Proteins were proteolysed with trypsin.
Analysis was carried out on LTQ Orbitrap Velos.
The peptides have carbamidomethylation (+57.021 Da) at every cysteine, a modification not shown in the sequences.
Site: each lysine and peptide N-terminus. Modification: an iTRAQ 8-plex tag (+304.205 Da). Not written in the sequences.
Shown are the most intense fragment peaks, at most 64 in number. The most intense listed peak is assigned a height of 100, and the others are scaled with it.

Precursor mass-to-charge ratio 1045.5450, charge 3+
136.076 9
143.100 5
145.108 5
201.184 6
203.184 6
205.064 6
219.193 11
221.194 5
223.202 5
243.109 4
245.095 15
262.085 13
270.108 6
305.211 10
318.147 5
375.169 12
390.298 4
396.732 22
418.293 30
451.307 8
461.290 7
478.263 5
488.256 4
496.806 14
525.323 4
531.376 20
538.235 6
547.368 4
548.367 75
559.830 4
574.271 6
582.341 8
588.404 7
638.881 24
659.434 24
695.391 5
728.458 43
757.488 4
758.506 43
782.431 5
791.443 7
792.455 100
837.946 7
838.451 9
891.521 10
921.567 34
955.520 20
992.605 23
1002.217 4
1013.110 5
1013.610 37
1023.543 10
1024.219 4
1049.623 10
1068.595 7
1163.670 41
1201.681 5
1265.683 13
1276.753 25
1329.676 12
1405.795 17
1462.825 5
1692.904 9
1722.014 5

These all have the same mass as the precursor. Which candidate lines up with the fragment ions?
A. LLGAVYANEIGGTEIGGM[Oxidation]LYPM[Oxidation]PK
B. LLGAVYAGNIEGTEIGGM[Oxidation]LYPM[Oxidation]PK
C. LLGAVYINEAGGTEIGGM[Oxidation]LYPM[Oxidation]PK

The answer is LLGAVYAGNIEGTEIGGM[Oxidation]LYPM[Oxidation]PK, option B.

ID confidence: 90%
Peak annotations: {"y4": 792.455, "y2": 548.367, "b5": 758.506, "y4-CH4SO": 728.458, "b9": 1163.670, "b6": 921.567, "b1": 418.293, "b10": 1276.753, "b4": 659.434, "b7": 992.605, "y4^2": 396.732, "y5": 955.520, "b2": 531.376, "b11": 1405.795, "int PM[Oxidation]": 245.095, "int GGM[Oxidation]": 262.085, "y9-CH4SO": 1265.683, "int IGGM[Oxidation]": 375.169, "y9": 1329.676, "b8": 1049.623, "y5-CH4SO": 891.521, "intact tag": 305.211, "b14": 1692.904, "imm(Y)": 136.076, "b3": 588.404, "y6": 1068.595, "int GM[Oxidation]": 205.064, "b12": 1462.825, "y5^2": 478.263, "int GM[Oxidation]L": 318.147, "int AGN": 243.109, "prec-CH4SO^3": 1024.219, "a1": 390.298}